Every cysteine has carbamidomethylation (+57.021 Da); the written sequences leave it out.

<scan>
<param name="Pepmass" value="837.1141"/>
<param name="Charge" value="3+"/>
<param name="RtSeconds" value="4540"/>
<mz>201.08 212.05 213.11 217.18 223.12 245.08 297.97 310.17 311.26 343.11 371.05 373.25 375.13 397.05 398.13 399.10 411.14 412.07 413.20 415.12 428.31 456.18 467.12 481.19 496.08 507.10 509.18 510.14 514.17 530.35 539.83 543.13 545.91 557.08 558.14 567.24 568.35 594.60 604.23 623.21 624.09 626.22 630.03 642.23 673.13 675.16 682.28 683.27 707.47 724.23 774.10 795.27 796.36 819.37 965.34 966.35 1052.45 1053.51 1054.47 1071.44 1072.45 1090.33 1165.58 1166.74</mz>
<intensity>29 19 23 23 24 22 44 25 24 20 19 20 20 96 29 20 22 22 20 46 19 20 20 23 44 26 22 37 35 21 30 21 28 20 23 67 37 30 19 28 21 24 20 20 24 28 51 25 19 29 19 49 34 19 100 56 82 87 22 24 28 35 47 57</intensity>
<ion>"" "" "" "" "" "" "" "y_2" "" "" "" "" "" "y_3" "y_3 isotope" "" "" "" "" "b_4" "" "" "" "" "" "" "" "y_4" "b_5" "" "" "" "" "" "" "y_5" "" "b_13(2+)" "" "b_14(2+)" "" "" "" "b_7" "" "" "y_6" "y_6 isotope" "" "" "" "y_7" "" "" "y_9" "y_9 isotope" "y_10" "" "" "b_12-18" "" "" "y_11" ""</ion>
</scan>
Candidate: VVDTVGAGDGFAVGVISGILDGLSYK
Est. probability: 0.90
Not ruled out: none
Modified residues: none
Share of listed intensity explained: 41%
Protein: 2-dehydro-3-deoxygluconokinase (kdgK, P50845)
Location: 253-278
Species: Bacillus subtilis
Residues whose order the peaks leave open: V1-T4, G6-A7, G8-V13, G18-I19, Y25-K26

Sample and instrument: Species of origin: Bacillus subtilis subsp. subtilis NCIB 3610 = ATCC 6051 = DSM 10. Conditions of this sample: strain: NCIB 3610; material: pellicle biofilm cells; time: 32 h. Digestion of the proteins employed trypsin. Ion dissociation was performed by HCD. Low-resolution MS/MS; allow 0.5 m/z on fragment masses.